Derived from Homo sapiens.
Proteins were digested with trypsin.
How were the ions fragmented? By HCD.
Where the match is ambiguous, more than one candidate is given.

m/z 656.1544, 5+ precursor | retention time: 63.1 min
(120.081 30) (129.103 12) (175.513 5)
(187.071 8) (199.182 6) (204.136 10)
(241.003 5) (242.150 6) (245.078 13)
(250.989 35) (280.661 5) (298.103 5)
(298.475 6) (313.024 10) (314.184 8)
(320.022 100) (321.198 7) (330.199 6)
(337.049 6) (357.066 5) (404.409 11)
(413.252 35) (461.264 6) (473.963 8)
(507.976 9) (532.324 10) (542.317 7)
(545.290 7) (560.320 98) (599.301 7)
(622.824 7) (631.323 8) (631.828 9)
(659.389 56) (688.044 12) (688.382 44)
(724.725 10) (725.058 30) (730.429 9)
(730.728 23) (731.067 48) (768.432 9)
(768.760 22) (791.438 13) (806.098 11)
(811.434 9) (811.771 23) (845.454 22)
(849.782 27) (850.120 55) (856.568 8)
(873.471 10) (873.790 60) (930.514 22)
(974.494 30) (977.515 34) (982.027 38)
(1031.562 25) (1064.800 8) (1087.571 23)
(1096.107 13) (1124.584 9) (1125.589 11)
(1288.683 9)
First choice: KAGGVFVADEIQVGFGRVGKHFWAFQLQGK
Match confidence: 0.99
Close rivals: nothing close
Elemental formula: C154H230N42O38; Theoretical neutral mass: 3275.7356 Da; Mass error: -0.0 ppm; Cleavages seen: 15 of 29; Protein match: 5-phosphohydroxy-L-lysine phospho-lyase (PHYKPL, Q8IUZ5); Protein positions: 238-267; Species: Homo sapiens; Precursor neutral mass: 3275.736 Da
Identified fragments:
| m/z | ion |
|---|---|
| 204.136 | y2 |
| 791.438 | y7 |
| 977.515 | y8 |
| 1124.584 | y9 |
| 631.323 | y10²⁺ |
| 982.027 | y17²⁺ |
| 1031.562 | y18²⁺ |
| 688.044 | y18³⁺ |
| 730.728 | y19³⁺ |
| 768.432 | y20³⁺ |
| 811.434 | y21³⁺ |
| 849.782 | y22³⁺ |
| 873.471 | y23³⁺ |
| 314.184 | b4 |
| 413.252 | b5 |
| 560.320 | b6 |
| 280.661 | b6²⁺ |
| 659.389 | b7 |
| 330.199 | b7²⁺ |
| 730.429 | b8 |
| 845.454 | b9 |
| 974.494 | b10 |
| 1087.571 | b11 |
| 129.103 | y1-H2O |
| 622.824 | y10-NH3²⁺ |
| 120.081 | b3-H2O²⁺ |
| 542.317 | b6-H2O |
| 321.198 | b7-H2O²⁺ |
| 532.324 | a6 |
| 187.071 | int AD |
| 242.150 | int IQ |
| 245.078 | int DE |
| 631.828 | y10²⁺ 13C |
| 731.067 | y19³⁺ 13C |
| 768.760 | y20³⁺ 13C |
| 811.771 | y21³⁺ 13C |
| 850.120 | y22³⁺ 13C |
| 1125.589 | y9 13C |